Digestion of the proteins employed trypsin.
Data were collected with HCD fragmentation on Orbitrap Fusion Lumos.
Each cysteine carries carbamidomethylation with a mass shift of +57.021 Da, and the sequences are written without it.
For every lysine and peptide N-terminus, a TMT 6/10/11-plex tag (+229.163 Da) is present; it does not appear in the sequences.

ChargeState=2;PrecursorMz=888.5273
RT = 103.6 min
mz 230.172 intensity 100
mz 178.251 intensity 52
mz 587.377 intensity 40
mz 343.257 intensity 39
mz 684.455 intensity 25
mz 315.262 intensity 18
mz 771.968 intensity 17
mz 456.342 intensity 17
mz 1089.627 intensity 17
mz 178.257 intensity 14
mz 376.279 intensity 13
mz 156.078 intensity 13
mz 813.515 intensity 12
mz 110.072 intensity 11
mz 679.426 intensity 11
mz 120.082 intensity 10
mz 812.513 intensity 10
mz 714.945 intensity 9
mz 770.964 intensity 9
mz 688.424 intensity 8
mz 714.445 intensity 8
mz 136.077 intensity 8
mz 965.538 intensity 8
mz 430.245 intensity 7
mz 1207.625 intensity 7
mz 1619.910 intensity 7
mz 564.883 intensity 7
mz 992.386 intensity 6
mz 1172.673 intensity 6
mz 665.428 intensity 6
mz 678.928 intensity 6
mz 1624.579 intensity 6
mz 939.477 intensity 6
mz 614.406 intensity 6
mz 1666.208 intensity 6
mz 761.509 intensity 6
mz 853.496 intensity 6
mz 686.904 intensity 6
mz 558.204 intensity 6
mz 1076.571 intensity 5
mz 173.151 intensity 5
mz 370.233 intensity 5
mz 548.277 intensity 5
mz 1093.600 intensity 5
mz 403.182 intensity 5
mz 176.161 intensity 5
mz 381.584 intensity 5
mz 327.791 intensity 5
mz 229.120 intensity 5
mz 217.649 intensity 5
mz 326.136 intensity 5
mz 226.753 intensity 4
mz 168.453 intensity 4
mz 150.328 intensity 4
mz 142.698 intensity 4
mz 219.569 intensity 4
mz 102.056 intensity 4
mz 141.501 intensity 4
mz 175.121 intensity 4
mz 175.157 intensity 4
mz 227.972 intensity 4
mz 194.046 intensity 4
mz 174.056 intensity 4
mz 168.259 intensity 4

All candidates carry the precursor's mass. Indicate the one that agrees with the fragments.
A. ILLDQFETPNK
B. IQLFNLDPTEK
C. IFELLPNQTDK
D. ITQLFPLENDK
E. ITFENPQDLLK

(A)
Looking at matched b and y ions, we get 8 for A, 2 for B, 2 for C, 2 for D and 2 for E.

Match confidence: high, 99%
Annotated peaks: cleaved tag = 230.172, y3 = 587.377, b1 = 343.257, b4 = 684.455, a1 = 315.262, b2 = 456.342, y1 = 376.279, immonium F = 120.082, b5 = 812.513, y4 = 688.424, y8 = 1207.625, immonium E = 102.056